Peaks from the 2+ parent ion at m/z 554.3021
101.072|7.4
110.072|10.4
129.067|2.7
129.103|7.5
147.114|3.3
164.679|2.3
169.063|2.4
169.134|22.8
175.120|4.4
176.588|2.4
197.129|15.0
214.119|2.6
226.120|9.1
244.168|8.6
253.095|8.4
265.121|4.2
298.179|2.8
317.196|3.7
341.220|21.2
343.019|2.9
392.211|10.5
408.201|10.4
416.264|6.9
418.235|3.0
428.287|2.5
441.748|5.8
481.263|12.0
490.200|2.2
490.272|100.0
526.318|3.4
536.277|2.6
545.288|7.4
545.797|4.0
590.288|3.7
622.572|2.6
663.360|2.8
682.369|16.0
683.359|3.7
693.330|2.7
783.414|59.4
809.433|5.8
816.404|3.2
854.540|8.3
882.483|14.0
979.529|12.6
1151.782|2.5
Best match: GAPVTEHVAAR - confident, 99%
Chemical formula: C47H78N16O15 | Theoretical neutral mass: 1106.5833 Da | Mass error: +5.8 ppm | Bonds covered: 7 of 10 | Protein: Methanogenic corrinoid protein MtbC1 (SAMN02745219_02120, A0A1M6HVG3) | Location: 183-193 | Peptide ends: one end was not made by the enzyme
Peak assignments: 101.072 is a2; 110.072 is immonium H; 129.067 is b2; 169.134 is int. PV-CO; 175.120 is y1; 197.129 is int. PV; 226.120 is b3; 298.179 is int. PVT; 317.196 is y3; 392.211 is y7^2; 416.264 is y4; 441.748 is y8^2; 481.263 is y9-H2O^2; 490.272 is y9^2; 545.797 is precursor-NH3^2; 682.369 is y6; 783.414 is y7; 882.483 is y8; 979.529 is y9

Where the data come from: Biological source: Desulfofundulus sp. TPOSR. The study asks which enzymes a newly isolated thermophilic sulfate reducer uses to oxidise methanol, since its methyl transferase operon is incomplete. Cells were grown with sulfate and methanol, ethanol or lactate as electron donor, in medium with or without cobalt and vitamin B12, and whole-cell proteomes were compared by label-free quantification. The sample: strain: TPOSR (DSM 110707); genome: GCF_011393055.1; material: cells; treatment: methanol (20 mM) as electron donor; time: mid-exponential phase. Digestion: trypsin. For these measurements the instrument was Orbitrap Exploris 480 and fragmentation was done by HCD.